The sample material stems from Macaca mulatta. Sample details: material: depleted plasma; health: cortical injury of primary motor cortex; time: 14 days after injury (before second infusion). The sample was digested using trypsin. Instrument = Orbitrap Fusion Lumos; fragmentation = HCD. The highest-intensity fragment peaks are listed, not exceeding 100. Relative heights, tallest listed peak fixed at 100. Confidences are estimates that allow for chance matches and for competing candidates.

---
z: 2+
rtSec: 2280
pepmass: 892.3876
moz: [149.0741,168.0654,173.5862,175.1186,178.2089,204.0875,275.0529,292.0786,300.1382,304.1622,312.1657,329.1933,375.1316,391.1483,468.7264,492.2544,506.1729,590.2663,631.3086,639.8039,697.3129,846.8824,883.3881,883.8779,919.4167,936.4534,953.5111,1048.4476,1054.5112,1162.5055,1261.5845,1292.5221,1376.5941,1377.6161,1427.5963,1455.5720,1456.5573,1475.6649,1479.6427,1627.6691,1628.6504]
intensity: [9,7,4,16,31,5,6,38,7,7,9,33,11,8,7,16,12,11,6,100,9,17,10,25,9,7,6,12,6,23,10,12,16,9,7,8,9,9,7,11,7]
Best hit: MC[+57.0215]VDVNEC[+57.0215]QRYPGR (99%)
Modifications: carbamidomethylation on C2 and carbamidomethylation on C8 | Chemical formula: C71H114N24O24S3 | Monoisotopic mass: 1782.7600 Da | Share of listed intensity explained: 72% | Precursor neutral mass: 1782.761 Da | Residues the ladder does not order: M1-C2, N6-E7, C8-R10, P12-G13
Peak annotations: 175.1186: y(1), 329.1933: y(3), 492.2544: y(4), 936.4534: y(7), 468.7264: y(7)^2, 590.2663: y(9)^2, 639.8039: y(10)^2, 697.3129: y(11)^2, 292.0786: b(2), 391.1483: b(3), 506.1729: b(4), 1292.5221: b(10), 1455.5720: b(11), 312.1657: y(3)-17, 919.4167: y(7)-17, 1048.4476: y(8)-17, 1162.5055: y(9)-17, 1261.5845: y(10)-17, 1376.5941: y(11)-17, 1475.6649: y(12)-17, 883.3881: prec-18^2, 883.8779: prec-17^2, 375.1316: int(C[+57.0215]VD)